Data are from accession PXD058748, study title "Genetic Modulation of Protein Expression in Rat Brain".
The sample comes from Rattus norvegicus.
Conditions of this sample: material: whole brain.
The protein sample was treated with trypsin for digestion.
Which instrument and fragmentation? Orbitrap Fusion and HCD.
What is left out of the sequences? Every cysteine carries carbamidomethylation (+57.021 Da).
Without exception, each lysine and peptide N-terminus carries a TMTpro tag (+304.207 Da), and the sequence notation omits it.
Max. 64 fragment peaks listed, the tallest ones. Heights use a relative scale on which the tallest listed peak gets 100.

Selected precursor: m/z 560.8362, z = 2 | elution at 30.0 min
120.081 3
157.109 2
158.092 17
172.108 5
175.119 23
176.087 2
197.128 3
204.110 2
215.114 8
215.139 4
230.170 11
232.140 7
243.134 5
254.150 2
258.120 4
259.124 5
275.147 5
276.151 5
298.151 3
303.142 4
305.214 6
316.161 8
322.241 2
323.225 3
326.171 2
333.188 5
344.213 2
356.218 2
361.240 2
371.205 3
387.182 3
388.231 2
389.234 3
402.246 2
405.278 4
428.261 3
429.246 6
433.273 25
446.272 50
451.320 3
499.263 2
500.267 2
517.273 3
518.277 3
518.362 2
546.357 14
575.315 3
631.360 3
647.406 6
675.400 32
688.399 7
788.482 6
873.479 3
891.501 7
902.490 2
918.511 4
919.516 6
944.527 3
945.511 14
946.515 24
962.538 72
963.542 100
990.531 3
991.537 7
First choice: QLEITGR
Match confidence: near certain, 99%
Mods: only the fixed ones
Monoisotopic mass: 1119.6573 Da
Precursor mass error: +0.5 ppm
Matched intensity: 40%
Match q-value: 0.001
Order taken from the database: none
What each peak is: y4 (446.272) | b3 (675.400) | b1 (433.273) | y1 (175.119) | y1-NH3 (158.092) | b2 (546.357) | y3-NH3 (316.161) | y2-NH3 (215.114) | y2 (232.140) | y6 (688.399) | b4 (788.482) | whole tag (305.214) | y4-NH3 (429.246) | a3 (647.406) | y3 (333.188) | a1 (405.278) | y4-H2O (428.261) | y5 (575.315) | a2 (518.362) | y1-H2O (157.109) | LEI internal (356.218)